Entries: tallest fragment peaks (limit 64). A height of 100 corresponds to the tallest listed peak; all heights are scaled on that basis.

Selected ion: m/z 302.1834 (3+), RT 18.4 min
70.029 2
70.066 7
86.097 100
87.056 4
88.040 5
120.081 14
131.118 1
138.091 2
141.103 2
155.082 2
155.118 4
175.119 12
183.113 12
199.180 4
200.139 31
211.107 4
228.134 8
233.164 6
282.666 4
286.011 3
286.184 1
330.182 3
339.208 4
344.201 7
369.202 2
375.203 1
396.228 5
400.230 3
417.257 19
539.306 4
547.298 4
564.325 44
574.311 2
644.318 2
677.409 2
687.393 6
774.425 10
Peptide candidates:
1) LNLFNKR (0.99)
Mods: none
Molecular formula: C41H69N13O10
Precursor mass error: -0.7 ppm
Share of listed intensity explained: 78%
Bonds covered: 5 of 6
Protein match: Endoplasmic oxidoreductin-1 (SMACR_04971, A0A8S8ZFU4)
Protein positions: 73-79
Neutral mass: 903.528 Da
Interpreted peaks: 175.119 -> y1, 417.257 -> y3, 564.325 -> y4, 282.666 -> y4^2+, 677.409 -> y5, 339.208 -> y5^2+, 396.228 -> y6^2+, 228.134 -> b2, 286.184 -> y2-NH3, 400.230 -> y3-NH3, 547.298 -> y4-NH3, 774.425 -> y6-NH3, 211.107 -> b2-NH3, 200.139 -> a2, 375.203 -> int(NLF), 86.097 -> imm L/I, 87.056 -> imm N, 120.081 -> imm F

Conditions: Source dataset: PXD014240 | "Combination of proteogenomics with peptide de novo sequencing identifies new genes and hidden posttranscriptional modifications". The material is from Sordaria macrospora. Sample conditions: strain: R19027 (wild type); genotype: wild type; genome: PRJNA391581; material: mycelium; time: 7 days; medium: BMM liquid medium; method: trypsin digestion, pH 8. Digestion was done with trypsin.